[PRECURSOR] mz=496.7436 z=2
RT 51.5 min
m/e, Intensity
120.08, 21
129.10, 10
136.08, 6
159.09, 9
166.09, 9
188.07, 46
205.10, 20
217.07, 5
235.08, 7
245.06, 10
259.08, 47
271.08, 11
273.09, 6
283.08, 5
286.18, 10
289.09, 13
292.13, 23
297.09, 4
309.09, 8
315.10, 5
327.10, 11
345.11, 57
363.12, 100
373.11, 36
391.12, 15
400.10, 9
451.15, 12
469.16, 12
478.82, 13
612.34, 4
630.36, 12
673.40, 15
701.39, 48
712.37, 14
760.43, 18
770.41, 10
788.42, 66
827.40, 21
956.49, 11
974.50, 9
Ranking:
1. NARLAADDF, probability 0.90
PTMs: none; Chemical formula: C42H65N13O15; Calculated monoisotopic mass: 991.4723 Da; Mass error: +0.3 ppm; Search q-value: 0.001; Precursor neutral mass: 991.473 Da
Peak labels:
166.09	y1 +F
712.37	b7
827.40	b8 +D
120.08	immonium F

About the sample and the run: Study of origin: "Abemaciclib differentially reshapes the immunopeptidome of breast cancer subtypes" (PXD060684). Species of origin: Homo sapiens. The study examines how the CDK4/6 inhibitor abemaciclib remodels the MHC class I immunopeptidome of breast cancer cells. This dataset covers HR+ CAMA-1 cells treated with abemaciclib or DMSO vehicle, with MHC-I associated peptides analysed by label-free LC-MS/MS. Experimental condition: strain: CAMA-1; material: cell line; health: breast adenocarcinoma (HR+); treatment: abemaciclib. The samples were not digested with a protease. Instrument: LTQ FT.